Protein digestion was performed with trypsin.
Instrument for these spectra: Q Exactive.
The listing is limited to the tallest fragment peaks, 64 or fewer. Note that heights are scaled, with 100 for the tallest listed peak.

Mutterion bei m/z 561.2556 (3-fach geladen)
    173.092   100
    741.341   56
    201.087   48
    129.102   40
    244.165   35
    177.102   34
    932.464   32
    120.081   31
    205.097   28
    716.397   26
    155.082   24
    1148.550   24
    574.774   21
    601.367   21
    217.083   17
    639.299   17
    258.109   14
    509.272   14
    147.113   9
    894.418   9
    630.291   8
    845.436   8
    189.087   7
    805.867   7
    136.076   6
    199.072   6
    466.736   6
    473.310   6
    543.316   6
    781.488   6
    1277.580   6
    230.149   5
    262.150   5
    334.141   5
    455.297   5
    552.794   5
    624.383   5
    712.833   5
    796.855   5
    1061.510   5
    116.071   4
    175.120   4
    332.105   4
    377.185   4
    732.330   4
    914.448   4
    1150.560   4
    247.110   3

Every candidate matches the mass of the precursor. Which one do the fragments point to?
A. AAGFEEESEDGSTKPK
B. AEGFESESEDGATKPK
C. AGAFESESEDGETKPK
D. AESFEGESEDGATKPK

It is B, AEGFESESEDGATKPK.

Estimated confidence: 99%
Fragment assignments:
- 147.113: y1
- 244.165: y2
- 473.310: y4
- 601.367: y6
- 716.397: y7
- 845.436: y8
- 932.464: y9
- 466.736: y9²⁺
- 1061.510: y10
- 1148.550: y11
- 574.774: y11²⁺
- 1277.580: y12
- 639.299: y12²⁺
- 712.833: y13²⁺
- 741.341: y14²⁺
- 805.867: y15²⁺
- 201.087: b2
- 258.109: b3
- 129.102: y1-H2O
- 455.297: y4-H2O
- 914.448: y9-H2O
- 630.291: y12-H2O²⁺
- 732.330: y14-H2O²⁺
- 796.855: y15-H2O²⁺
- 173.092: a2
- 177.102: internal-GF-CO
- 189.087: internal-ES-CO
- 199.072: internal-ES-H2O
- 205.097: internal-GF
- 217.083: internal-ES
- 230.149: internal-TK
- 334.141: internal-EGF
- 120.081: imm(F)